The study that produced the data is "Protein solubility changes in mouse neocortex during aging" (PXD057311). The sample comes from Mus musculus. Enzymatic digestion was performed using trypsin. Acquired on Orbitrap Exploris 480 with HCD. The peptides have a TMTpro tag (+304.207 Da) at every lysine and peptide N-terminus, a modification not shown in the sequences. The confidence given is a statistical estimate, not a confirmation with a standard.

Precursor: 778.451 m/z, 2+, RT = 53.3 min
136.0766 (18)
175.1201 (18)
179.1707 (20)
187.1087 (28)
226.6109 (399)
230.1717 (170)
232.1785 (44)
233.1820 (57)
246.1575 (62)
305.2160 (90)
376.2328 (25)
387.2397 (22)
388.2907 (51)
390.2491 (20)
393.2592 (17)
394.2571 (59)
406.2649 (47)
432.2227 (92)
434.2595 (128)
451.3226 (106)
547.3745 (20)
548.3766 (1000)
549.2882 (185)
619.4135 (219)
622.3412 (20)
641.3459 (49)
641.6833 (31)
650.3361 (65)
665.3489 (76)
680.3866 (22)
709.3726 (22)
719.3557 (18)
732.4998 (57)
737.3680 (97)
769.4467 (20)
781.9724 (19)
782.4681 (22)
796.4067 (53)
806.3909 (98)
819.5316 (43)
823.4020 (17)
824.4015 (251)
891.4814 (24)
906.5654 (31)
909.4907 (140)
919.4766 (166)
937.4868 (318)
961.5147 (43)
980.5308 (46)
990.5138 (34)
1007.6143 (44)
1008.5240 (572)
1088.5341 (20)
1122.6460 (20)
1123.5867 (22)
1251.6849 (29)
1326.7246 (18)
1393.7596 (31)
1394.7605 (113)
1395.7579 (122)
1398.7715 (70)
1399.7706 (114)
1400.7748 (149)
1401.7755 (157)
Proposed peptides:
#1 EDTSSLAPK [99%]
Mods: only the fixed ones | Calculated monoisotopic mass: 1554.8750 Da | Cleavages seen: 8 of 8 | Organism: Mus musculus | Precursor neutral mass: 1554.887 Da | Order not shown by the fragments: none
Ion assignments:
mz,ion
548.3766,y2
1008.5240,b7
937.4868,b6
824.4015,b5
619.4135,y3
549.2882,b2
919.4766,b6-H2O
909.4907,a6
434.2595,b1
451.3226,y1
806.3909,b5-H2O
737.3680,b4
305.2160,whole tag
650.3361,b3
732.4998,y4
796.4067,a5
406.2649,a1
980.5308,a7
1007.6143,y7
819.5316,y5
990.5138,b7-H2O
906.5654,y6
709.3726,a4
622.3412,a3
1122.6460,y8
769.4467,parent-H2O++
719.3557,b4-H2O